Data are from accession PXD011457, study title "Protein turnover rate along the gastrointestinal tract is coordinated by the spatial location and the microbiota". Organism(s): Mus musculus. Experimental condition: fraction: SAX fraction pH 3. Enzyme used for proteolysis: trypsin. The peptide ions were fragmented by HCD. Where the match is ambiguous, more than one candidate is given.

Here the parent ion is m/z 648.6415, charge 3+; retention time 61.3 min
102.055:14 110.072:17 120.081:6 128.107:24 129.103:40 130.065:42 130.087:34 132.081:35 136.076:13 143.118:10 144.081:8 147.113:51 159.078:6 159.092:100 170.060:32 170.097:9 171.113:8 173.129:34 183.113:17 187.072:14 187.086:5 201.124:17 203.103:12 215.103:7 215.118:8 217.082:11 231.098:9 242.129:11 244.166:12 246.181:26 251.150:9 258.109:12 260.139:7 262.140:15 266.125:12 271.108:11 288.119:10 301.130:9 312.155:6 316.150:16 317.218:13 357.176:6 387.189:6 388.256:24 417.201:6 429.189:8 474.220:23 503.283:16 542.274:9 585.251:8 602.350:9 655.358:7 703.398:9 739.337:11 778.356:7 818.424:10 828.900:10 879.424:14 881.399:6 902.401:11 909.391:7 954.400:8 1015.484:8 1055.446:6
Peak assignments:
  147.113 y1 +K
  246.181 y2 +V
  317.218 y3 +A
  388.256 y4 +A
  503.283 y5 +D
  602.350 y6 +V
  703.398 y7 +T
  818.424 y8 +D
  828.900 y15^2+
  879.424 y16^2+ +T
  129.103 y1-H2O
  130.087 y1-NH3
  778.356 b6-NH3
  909.391 b7-NH3
  260.139 a2
  258.109 internal DAA
  316.150 internal DTV
  357.176 internal VDAA
  102.055 immonium E
  136.076 immonium Y
  159.092 immonium W
Candidate: WTTYRSMAEDTVDAAVK
ID confidence: 0.99
Also possible: none
Mass error: -3.5 ppm
Explained intensity: 45%
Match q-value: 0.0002
From protein: Glycerol-3-phosphate dehydrogenase, mitochondrial (Gpd2, Q64521)
Measured neutral mass: 1942.903 Da
Stretches of unproven order: T3-E9
Probable second peptide in the scan: VTEGLTDVILYHQPDDK, charge 3, m/z 648.33; its peaks: b2 201.124, y2 262.140, b4 387.189, y4 474.220, y6 739.337, y7 902.401, y8 1015.484